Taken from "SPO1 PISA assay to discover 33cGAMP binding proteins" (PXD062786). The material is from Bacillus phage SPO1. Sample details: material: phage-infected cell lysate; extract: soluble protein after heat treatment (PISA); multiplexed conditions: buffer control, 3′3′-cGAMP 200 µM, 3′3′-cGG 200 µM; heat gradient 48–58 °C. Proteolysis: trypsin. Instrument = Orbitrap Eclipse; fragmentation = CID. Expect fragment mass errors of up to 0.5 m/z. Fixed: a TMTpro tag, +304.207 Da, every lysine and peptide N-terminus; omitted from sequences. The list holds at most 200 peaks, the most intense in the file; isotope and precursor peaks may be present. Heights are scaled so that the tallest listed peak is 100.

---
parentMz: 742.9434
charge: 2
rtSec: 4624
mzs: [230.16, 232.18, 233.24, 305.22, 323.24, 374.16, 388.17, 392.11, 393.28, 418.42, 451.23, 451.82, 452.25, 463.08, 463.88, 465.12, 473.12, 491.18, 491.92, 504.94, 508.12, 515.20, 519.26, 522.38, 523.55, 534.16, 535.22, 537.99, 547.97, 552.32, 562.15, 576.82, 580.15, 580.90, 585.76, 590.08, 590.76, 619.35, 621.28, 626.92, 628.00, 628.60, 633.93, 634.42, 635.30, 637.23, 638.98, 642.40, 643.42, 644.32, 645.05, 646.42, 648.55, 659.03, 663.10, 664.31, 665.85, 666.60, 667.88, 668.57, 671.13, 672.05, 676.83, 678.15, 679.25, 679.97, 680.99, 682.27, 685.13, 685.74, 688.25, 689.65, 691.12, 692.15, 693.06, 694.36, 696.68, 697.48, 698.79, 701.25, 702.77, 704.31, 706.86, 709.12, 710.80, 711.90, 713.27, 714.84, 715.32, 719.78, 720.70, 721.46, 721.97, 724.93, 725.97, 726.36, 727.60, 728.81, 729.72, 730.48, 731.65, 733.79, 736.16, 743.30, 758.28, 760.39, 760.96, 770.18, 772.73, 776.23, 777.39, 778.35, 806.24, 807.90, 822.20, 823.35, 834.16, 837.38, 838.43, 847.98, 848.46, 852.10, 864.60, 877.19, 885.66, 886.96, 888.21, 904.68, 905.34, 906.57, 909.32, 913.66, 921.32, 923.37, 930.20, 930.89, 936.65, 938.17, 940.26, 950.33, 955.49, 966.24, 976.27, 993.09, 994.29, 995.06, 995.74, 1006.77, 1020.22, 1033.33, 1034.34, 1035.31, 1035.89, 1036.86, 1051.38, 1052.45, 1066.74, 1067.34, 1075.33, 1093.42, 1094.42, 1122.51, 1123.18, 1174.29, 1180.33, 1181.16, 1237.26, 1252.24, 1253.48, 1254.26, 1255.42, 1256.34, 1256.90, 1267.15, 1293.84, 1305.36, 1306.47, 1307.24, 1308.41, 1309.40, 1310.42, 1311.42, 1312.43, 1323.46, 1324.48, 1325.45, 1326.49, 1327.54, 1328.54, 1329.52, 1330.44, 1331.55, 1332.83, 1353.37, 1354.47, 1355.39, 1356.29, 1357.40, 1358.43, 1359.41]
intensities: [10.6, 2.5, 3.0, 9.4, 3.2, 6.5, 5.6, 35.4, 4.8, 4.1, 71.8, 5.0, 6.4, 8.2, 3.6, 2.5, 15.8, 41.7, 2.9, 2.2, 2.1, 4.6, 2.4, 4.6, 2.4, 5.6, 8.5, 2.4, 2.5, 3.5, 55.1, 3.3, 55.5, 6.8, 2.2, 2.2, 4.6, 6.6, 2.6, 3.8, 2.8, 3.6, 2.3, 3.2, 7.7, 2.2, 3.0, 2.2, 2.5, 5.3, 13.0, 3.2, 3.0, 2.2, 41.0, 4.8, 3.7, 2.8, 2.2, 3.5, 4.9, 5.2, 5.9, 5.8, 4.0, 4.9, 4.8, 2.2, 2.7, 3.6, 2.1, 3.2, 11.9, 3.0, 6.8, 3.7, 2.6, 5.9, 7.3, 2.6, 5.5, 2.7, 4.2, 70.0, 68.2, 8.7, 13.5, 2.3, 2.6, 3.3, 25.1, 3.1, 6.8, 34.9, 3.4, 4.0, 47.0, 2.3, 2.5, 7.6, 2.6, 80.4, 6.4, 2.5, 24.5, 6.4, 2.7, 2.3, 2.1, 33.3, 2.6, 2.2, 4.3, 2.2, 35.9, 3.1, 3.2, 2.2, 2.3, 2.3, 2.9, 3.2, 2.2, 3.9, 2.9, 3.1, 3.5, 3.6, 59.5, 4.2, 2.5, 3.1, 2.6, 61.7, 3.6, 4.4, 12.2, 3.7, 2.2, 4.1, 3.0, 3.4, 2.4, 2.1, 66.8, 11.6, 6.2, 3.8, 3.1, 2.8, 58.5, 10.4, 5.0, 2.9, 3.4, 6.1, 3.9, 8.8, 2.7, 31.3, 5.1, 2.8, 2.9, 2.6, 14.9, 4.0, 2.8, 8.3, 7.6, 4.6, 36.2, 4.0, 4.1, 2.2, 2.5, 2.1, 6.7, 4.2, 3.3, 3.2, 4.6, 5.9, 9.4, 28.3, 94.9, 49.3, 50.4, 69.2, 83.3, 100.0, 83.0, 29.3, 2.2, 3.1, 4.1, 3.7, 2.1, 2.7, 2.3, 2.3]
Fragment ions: 451.23 [y1 +K]; 580.15 [y2 +E]; 709.12 [y3 +E]; 822.20 [y4 +I]; 923.37 [y5 +T]; 994.29 [y6 +A]; 1093.42 [y7 +V]; 392.11 [b1 +S]; 491.18 [b2 +V]; 562.15 [b3 +A]; 663.10 [b4 +T]; 776.23 [b5 +I]; 905.34 [b6 +E]; 1034.34 [b7 +E]; 691.12 [y3-H2O]; 473.12 [b2-H2O]; 645.05 [b4-H2O]; 758.28 [b5-H2O]; 463.08 [a2]; 534.16 [a3]; 733.79 [p-H2O²⁺]; 393.28 [b1 M+1]; 777.39 [b5 M+1]; 823.35 [y4 M+1]; 1035.31 [b7 M+1]; 1094.42 [y7 M+1]
Candidate peptides: {"SVATIEEK": 0.99}
Modifications: only the fixed ones
Elemental formula: C53[13C]14H115N11[15N]4O21
Mass error: -1.4 ppm
Explained intensity: 38%
Cleavages seen: 7 of 7
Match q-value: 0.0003